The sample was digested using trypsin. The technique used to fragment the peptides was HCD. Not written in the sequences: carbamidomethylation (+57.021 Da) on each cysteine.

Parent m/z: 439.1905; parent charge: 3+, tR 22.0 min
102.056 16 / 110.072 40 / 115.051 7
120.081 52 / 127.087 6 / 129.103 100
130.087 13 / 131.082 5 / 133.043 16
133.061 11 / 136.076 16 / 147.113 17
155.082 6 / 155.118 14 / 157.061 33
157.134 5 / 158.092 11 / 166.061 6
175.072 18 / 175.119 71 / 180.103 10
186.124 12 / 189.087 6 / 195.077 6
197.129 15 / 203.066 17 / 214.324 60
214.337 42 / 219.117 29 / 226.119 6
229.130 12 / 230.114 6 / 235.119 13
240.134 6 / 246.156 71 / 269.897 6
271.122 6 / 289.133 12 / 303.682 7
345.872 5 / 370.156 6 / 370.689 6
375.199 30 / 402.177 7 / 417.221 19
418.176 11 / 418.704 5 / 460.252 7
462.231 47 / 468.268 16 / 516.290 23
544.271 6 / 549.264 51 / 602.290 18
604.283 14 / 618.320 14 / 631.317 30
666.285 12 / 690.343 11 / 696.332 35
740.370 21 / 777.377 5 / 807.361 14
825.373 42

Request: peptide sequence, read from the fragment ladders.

For the precursor at m/z 439.1905 in charge state 3+, the neutral mass is 1314.550 Da.

From the C-terminus, the y series, with water plus one proton (19.018) as its origin:
y1 175.119: +156.101 = R
y2 246.156: +71.037 = A
y3 375.199: +129.043 = E
y4 462.231: +87.032 = S
y5 549.264: +87.033 = S
y6 696.332: +147.068 = F
y7 825.373: +129.041 = E
Beyond the last y ion, up to the whole peptide (MH+): 490.18 = an open gap

Combined: [gap 490.18]EFSSEAR. These steps give only the mass of each gap.

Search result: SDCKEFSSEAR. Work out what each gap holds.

490.18 Da is SDC[Carbamidomethyl]K, whose residues add up to 490.185.
Calculated mass 1314.551 Da; observed 1314.550 Da.

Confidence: 99%
Peak assignments: {"102.056": "imm E", "120.081": "imm F", "133.043": "imm C(cam)", "158.092": "y1-NH3", "175.072": "a2", "175.119": "y1", "203.066": "b2", "229.130": "y2-NH3", "246.156": "y2", "375.199": "y3", "418.176": "int. CKE", "462.231": "y4", "549.264": "y5", "696.332": "y6", "807.361": "y7-H2O", "825.373": "y7"}